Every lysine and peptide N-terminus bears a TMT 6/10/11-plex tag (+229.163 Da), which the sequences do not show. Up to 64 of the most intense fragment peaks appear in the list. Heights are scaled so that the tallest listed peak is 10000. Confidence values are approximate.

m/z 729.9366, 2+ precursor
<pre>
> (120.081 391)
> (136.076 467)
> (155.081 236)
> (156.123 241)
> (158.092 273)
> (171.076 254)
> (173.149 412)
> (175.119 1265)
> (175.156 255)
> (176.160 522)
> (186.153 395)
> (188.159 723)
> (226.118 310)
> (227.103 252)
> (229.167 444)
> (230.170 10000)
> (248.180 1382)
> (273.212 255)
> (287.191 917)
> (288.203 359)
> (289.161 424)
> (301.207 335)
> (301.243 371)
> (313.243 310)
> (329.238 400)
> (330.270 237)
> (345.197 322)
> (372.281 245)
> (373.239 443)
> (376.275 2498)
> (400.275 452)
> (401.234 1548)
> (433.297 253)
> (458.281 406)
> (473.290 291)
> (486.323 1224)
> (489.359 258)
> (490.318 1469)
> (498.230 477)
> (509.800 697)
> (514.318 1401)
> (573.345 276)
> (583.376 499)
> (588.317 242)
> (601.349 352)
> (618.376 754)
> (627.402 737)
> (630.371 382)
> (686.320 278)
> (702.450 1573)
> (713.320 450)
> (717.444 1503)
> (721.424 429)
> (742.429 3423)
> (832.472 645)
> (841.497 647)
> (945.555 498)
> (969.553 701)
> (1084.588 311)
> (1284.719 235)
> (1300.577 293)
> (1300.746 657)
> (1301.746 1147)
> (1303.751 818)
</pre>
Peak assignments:
| m/z | ion |
|---|---|
| 376.28 | y1 +K |
| 490.32 | y2 +N |
| 618.38 | y3 +Q |
| 717.44 | y4 +V |
| 832.47 | y5 +D |
| 945.56 | y6 +L |
| 287.19 | b1 +G |
| 401.23 | b2 +N |
| 514.32 | b3 +I |
| 627.40 | b4 +L |
| 742.43 | b5 +D |
| 841.50 | b6 +V |
| 969.55 | b7 +Q |
| 601.35 | y3-NH3 |
| 373.24 | a2 |
| 486.32 | a3 |
| 721.42 | prec-NH3^2+ |
| 230.17 | intact tag |
Rank 1: GNILDVQNK
Confidence in the match: very strong, 99%
Close rivals: -
Matched intensity: 58%; Bond coverage: 8 of 8; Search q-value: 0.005; Source protein: Acetylcholine binding protein 2 (B3SNJ8); Position in protein: 173-181

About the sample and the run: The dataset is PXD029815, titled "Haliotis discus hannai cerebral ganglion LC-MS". In terms of species, the sample is from Haliotis discus hannai. Sample details: run type: fraction series; material: cerebral ganglion; time of day: 00:00 (group D) and 12:00 (group L) mixed in TMT set. Proteins were proteolysed with trypsin. Setup: LTQ FT, HCD.